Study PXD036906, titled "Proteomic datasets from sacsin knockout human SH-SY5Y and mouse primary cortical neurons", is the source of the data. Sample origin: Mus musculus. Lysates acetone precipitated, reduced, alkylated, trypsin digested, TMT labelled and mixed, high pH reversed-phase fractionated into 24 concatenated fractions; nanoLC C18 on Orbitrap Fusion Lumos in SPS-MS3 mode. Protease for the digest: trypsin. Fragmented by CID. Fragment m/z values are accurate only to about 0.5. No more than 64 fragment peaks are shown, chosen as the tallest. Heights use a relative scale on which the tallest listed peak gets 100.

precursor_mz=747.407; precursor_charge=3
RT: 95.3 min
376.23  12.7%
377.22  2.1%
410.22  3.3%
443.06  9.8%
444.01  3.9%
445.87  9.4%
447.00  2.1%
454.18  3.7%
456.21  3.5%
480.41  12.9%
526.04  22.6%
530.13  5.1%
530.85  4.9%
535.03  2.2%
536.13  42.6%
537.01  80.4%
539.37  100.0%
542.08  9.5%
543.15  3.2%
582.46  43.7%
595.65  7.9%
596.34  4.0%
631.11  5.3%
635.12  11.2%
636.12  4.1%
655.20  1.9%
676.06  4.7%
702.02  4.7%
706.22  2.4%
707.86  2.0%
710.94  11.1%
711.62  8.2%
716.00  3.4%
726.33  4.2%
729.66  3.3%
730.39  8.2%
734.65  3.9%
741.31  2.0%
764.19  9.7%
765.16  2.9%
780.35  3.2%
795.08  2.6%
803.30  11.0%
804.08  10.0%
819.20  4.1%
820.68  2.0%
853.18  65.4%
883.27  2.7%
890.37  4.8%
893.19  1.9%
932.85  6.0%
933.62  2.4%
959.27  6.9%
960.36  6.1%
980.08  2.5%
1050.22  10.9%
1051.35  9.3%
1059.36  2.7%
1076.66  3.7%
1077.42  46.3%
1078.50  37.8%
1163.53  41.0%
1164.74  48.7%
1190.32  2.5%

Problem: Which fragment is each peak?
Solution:
ion	m/z
y(1) +K(tmt)	376.23
y(2) +C(cam)	536.13
y(3) +V	635.12
y(4) +E	764.19
y(5) +E	893.19
y(7) +PS	1077.42
y(7)^2	539.37
y(8)^2 +I	595.65
y(10)^2 +AC(cam)	711.62
b(2) +(tmt)-LI	456.21
b(4) +SY	706.22
b(6) +LA	890.37
b(6)^2	445.87
b(7) +C(cam)	1050.22
b(7)^2	526.04
b(8) +I	1163.53
b(8)^2	582.46
b(12)^2	803.30
b(13)^2 +V	853.18
b(14)^2 +C(cam)	932.85
b(11)-17^2 or b(11)-18^2	730.39
y(1) iso1	377.22
y(3) iso1	636.12
y(4) iso1	765.16
y(7) iso1	1078.50

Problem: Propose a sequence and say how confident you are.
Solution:
1. (tmt)-LISYLAC(cam)IPSEEVC(cam)K(tmt): 99%

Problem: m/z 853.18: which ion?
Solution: m/z 853.18 = b(13)^2; the first 13 residues (LISYLACIPSEEV), charge 2+.